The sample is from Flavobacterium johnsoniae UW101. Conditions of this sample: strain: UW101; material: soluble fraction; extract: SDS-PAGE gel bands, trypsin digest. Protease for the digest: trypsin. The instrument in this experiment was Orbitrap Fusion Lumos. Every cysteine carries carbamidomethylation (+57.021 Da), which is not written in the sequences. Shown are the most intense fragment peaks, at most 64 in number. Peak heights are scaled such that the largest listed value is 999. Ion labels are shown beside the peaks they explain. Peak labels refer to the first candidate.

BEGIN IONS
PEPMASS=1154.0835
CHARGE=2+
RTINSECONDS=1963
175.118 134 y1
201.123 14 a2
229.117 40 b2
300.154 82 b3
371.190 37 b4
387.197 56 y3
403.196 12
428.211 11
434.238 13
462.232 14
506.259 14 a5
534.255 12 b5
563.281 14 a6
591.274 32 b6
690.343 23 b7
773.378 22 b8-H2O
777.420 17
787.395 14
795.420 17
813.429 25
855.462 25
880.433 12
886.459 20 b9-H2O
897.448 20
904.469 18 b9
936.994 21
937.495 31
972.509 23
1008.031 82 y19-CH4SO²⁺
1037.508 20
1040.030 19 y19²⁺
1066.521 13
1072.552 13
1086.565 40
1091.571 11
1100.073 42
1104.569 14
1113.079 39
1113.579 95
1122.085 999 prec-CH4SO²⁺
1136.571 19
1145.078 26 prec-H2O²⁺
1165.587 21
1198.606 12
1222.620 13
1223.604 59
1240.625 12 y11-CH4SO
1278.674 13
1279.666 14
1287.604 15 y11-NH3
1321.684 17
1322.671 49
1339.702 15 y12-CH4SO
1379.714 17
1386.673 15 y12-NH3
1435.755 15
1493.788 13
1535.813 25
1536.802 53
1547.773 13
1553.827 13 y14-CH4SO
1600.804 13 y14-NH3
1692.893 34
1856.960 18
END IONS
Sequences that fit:
1. VEAAYGVTIVSVNTM[Oxidation]NVRPDR, probability 98%
Molecular formula: C98H163N29O33S
Calculated monoisotopic mass: 2306.1689 Da
Precursor mass error: -7.1 ppm
Bonds covered: 9 of 20
Protein: Large ribosomal subunit protein uL23 (rplW, A5FMZ8)
Residues: 40-60
Cleavage: one end was not made by the enzyme
Order taken from the database: V1-E2, T8-I9, V10-R18, P19-D20